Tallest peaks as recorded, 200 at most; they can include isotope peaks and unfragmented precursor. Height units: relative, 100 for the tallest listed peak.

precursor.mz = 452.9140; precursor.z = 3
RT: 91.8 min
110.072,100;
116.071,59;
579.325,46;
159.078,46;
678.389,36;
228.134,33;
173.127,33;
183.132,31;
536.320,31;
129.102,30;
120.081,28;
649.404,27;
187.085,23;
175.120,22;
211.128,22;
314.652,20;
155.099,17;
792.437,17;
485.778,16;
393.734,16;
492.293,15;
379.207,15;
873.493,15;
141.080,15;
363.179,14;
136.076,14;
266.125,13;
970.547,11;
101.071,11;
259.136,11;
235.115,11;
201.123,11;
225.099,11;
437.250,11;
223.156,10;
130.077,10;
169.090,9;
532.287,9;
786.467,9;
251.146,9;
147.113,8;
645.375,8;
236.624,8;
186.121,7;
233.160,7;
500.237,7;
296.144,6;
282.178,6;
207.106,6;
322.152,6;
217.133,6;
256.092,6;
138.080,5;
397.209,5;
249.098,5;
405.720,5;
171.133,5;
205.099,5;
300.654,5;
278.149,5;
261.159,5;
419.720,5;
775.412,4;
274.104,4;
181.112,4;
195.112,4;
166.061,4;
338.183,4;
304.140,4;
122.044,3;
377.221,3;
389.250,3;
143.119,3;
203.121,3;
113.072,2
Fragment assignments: 110.072 -> imm(H) | 120.081 -> imm(F) | 159.078 -> a2 | 175.120 -> y1 | 186.121 -> y3-H2O++ | 256.092 -> b3-H2O | 274.104 -> b3 | 304.140 -> PSH-H2O internal | 322.152 -> PSH internal | 338.183 -> SHI internal | 389.250 -> y3 | 393.734 -> y6++ | 437.250 -> y7++ | 485.778 -> y8++ | 532.287 -> b10-H2O++ | 536.320 -> y4 | 649.404 -> y5 | 786.467 -> y6 | 873.493 -> y7 | 970.547 -> y8
Candidate peptides:
1. DASLPSHIFLTR | 99%
Calculated monoisotopic mass: 1355.7197 Da; Error: +0.3 ppm; Protein: Proline--tRNA ligase (proS, A8FKW6); Neutral mass: 1355.720 Da; Residues the ladder does not order: D1-S3, L10-T11

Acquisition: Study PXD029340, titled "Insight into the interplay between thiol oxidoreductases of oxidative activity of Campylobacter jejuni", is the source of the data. In terms of species, the sample is from Campylobacter jejuni subsp. jejuni 81116. Experimental condition: strain: 81116; genome: CP000814; material: cells; extract: periplasmic proteins (osmotic shock, TCA precipitation); medium: BHI with 5% fetal bovine serum; time: 16-18 h; setting: microaerobic, 37 °C. The protease here was trypsin. Instrument: Q Exactive.